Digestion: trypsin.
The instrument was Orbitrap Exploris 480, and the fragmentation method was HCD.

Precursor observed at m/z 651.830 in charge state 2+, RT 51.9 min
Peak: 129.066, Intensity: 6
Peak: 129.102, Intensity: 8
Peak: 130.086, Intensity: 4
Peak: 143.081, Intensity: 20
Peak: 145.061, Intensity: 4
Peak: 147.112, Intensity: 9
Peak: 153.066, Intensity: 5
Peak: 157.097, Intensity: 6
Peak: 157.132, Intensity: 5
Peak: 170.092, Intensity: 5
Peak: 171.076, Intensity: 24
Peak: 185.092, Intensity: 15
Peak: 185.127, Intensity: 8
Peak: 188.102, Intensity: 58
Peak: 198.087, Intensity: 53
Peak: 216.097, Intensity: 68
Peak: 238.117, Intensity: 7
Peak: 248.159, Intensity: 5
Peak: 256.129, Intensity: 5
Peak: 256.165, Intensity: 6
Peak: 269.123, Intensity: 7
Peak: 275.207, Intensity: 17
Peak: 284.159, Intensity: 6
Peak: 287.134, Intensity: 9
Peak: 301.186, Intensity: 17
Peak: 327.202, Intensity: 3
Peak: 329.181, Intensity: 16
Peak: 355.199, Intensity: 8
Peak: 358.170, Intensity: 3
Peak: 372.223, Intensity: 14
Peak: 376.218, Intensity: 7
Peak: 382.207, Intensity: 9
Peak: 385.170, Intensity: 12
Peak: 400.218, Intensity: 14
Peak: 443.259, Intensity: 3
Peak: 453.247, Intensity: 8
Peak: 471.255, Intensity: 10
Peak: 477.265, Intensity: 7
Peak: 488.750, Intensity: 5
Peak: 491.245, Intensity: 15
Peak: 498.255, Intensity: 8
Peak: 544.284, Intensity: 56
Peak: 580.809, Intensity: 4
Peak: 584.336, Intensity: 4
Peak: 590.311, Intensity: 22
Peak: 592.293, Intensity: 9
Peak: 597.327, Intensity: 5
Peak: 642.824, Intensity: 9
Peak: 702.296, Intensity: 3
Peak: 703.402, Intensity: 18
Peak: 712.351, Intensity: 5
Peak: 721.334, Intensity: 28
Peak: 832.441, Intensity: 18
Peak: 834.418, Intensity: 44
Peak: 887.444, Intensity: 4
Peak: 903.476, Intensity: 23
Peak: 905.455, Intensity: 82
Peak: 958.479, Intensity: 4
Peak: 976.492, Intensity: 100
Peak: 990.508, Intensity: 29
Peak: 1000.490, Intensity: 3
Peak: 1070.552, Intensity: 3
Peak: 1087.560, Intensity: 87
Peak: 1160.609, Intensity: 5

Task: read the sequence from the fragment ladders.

Given a precursor m/z of 651.830 and a charge of 2+, the neutral mass equals 1301.645 Da.

The y ladder begins at 19.018 (water plus a proton) and is read from the C-terminus:
y1 147.112: +128.094 = K
y2 248.159: +101.047 = T
y3 376.218: +128.059 = Q
y4 491.245: +115.027 = D
y5 590.311: +99.066 = V
y6 703.402: +113.091 = L/I
y7 832.441: +129.039 = E
y8 903.476: +71.035 = A
y9 990.508: +87.032 = S
y10 1087.560: +97.052 = P
What is left from the last y ion to MH+: 215.09 = a gap that fits N + T, or Q + S (order open)

That gives <gap 215.09>PSAELVDQTK; these steps do not settle the rest. Mass does not tell L from I, so L stands for either.

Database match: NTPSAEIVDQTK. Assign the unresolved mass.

The gap of 215.09 is NT, calculated 215.091.
Peptide mass: 1301.646 Da (calculated).

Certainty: 0.99
Fragment ions: 129.102 [y1-H2O]; 130.086 [y1-NH3]; 147.112 [y1]; 157.097 [int. PS-CO]; 185.092 [int. PS]; 188.102 [a2]; 198.087 [b2-H2O]; 216.097 [b2]; 238.117 [int. PSA-H2O]; 248.159 [y2]; 256.129 [int. PSA]; 376.218 [y3]; 385.170 [int. PSAE]; 491.245 [y4]; 498.255 [int. PSAEI]; 544.284 [y10++]; 590.311 [y5]; 597.327 [int. PSAEIV]; 642.824 [precursor-H2O++]; 703.402 [y6]; 832.441 [y7]; 903.476 [y8]; 990.508 [y9]; 1087.560 [y10]